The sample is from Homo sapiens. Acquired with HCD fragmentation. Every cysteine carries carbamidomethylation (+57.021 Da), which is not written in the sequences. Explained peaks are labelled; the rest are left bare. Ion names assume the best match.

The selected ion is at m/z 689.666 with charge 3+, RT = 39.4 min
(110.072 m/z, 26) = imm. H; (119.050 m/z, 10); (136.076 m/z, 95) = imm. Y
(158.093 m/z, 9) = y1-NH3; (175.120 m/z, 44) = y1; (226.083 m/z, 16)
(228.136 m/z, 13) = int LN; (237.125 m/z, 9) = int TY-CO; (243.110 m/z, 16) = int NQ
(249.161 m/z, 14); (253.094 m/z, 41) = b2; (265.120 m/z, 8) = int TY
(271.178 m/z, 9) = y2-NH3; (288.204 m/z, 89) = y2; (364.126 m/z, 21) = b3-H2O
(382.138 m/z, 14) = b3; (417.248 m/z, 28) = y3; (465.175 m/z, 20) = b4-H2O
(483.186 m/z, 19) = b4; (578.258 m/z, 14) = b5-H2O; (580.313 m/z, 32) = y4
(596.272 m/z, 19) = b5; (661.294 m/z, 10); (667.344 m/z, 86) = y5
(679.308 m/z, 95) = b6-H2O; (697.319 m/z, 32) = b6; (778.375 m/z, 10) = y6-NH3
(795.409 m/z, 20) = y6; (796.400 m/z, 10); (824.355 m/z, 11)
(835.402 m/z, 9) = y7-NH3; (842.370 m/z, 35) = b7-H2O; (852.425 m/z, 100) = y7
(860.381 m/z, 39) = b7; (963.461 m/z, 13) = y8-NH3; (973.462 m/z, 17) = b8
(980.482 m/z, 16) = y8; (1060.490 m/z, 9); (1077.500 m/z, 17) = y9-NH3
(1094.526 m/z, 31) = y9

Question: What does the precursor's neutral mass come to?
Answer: Taking the proton mass 1.00728 off the m/z and then multiplying by 3 gives 2065.976 Da.

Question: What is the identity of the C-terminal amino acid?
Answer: Arginine, symbol R.

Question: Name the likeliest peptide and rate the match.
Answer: HDETLTYLNQGQSYEIR (0.99)

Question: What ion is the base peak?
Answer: The ion at m/z 852.425 is y7, corresponding to the last 7 residues (GQSYEIR), charge 1+.

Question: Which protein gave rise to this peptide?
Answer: Upstream-binding protein 1 (UBP1, Q9NZI7), residues 79 to 95 (not unique: other genes encoding it, 1).

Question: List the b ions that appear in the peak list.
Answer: b2, b3, b4, b5, b6, b7 and b8.